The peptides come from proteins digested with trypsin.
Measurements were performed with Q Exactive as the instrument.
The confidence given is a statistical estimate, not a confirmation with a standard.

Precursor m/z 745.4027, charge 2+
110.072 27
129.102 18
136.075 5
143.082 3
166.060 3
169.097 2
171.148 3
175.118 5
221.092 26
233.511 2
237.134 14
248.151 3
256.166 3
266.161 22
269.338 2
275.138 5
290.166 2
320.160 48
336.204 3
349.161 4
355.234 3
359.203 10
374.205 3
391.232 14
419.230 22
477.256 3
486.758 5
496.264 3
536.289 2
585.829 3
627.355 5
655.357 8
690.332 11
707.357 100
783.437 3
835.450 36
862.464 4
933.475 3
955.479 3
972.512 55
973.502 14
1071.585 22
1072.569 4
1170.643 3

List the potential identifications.
YGVVVHKPNHPSR [very high, 99%]

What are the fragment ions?
y1 +R (175.118), y3 +PS (359.203), y4 +H (496.264), y6 +PN (707.357), y7 +K (835.450), y8 +H (972.512), y8^2 (486.758), y9 +V (1071.585), y9^2 (536.289), y10 +V (1170.643), y10^2 (585.829), b2 +YG (221.092), b3 +V (320.160), b4 +V (419.230), b6 +VH (655.357), b7 +K (783.437), y6-NH3 (690.332), y8-NH3 (955.479), a4 (391.232), int(VH) (237.134), int(GVV) (256.166), int(HK) (266.161), int(VVH) (336.204), int(PNH) (349.161), int(GVVV) (355.234), int(HKPN) (477.256), imm H (110.072), imm Y (136.075)

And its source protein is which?
Mannose-1-phosphate guanyltransferase (mpg-1, Q7RVR8), residues 144 to 156.

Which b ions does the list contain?
b2, b3, b4, b6 and b7.